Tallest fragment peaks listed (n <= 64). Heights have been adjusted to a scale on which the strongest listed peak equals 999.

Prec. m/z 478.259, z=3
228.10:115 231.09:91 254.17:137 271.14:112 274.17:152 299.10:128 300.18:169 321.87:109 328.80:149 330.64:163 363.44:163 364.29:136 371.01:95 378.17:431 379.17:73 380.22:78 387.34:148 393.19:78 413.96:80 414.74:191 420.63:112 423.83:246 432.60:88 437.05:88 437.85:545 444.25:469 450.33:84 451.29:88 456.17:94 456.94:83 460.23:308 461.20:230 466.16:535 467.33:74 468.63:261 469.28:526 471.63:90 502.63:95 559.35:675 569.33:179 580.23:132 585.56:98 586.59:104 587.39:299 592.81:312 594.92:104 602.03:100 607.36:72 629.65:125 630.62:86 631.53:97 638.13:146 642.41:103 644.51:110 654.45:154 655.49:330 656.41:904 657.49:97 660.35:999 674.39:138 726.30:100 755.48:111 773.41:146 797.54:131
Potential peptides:
- TEGTVVSVTDGIVR	very strong, 99%
Modified residues: none; Elemental formula: C60H105N17O23; Monoisotopic mass: 1431.7569 Da; Intensity explained: 38%; Measured neutral mass: 1431.755 Da
Matched peaks: 231.09 [b_2]; 274.17 [y_2]; 378.17 [b_8-H2O++]; 380.22 [y_7++]; 387.34 [y_3 or b_8++]; 423.83 [y_8++]; 437.85 [b_9++]; 444.25 [y_4]; 559.35 [y_5]; 569.33 [b_6-H2O]; 587.39 [b_6]; 602.03 [y_12++]; 642.41 [y_6-H2O]; 660.35 [y_6]; 674.39 [b_7]; 773.41 [b_8]

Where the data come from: Sample details: organism: groundwater microbial community; material: filtered groundwater biomass; setting: high-CO2 cold-water geyser groundwater; extract: SDS protein extract, in-gel tryptic digest. Digestion was done with trypsin. Spectra were recorded on LTQ Orbitrap Elite using CID fragmentation. MS2 resolution: low (0.5 m/z tolerance).